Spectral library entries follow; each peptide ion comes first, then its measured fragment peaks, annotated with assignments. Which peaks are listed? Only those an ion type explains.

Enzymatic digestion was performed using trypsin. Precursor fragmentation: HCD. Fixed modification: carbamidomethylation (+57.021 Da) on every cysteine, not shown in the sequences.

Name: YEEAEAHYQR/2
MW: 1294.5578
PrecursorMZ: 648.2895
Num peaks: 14
136.076 97 imm. Y
175.119 37 y1
265.118 92 a2
293.114 75 b2
422.156 27 b3
466.242 35 y3
493.229 30 y8-H2O 2+
502.236 35 y8 2+
603.303 50 y4
639.284 47 precursor-H2O 2+
674.337 74 y5
803.383 58 y6
874.418 67 y7
1003.461 100 y8
Certainty: near certain

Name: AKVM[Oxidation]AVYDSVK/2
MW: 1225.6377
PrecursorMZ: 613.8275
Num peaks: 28
129.102 100 y1-H2O
130.086 16 y1-NH3
136.076 4 imm. Y
147.113 26 y1
183.113 7 b2-NH3
200.139 43 b2
246.181 5 y2
281.197 9 b3-H2O
299.207 17 b3
318.148 5 VM[Oxidation]A internal
333.212 18 y3
382.243 3 b4-CH4SO
417.217 5 VM[Oxidation]AV internal
448.239 6 y4
514.259 3 y9 2+
517.276 3 b5
578.310 16 y10 2+
581.829 12 precursor-CH4SO 2+
611.303 14 y5
616.350 5 b6
710.368 9 y6
781.408 28 y7
864.446 24 y8-CH4SO
894.436 7 b8
928.446 28 y8
963.512 38 y9-CH4SO
981.478 5 b9
1027.513 32 y9
Certainty: near certain